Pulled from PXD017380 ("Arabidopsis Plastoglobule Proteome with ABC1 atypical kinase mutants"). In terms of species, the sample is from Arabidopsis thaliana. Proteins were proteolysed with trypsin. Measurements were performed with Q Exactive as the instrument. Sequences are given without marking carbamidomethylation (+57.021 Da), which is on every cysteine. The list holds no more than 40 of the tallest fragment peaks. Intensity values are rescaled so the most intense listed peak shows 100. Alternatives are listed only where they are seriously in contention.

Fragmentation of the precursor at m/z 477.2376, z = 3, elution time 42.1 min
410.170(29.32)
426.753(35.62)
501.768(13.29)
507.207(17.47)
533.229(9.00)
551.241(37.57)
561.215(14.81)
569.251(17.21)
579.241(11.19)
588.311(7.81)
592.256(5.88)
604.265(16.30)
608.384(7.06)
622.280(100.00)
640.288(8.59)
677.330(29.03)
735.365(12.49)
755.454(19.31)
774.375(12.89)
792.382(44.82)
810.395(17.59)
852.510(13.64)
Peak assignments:
569.25	y5+
640.29	y6+
810.40	y8+
410.17	b3+
677.33	b6+
551.24	y5-H2O+
622.28	y6-H2O+
735.37	y7-H2O+
792.38	y8-H2O+
501.77	y10-H2O++
Leading candidate: FFDPLGLASDPVK with an aluminium ion in place of three protons (+23.958 Da) (unlocalised)
Assignment confidence: 40%
Next best: none of these [60%]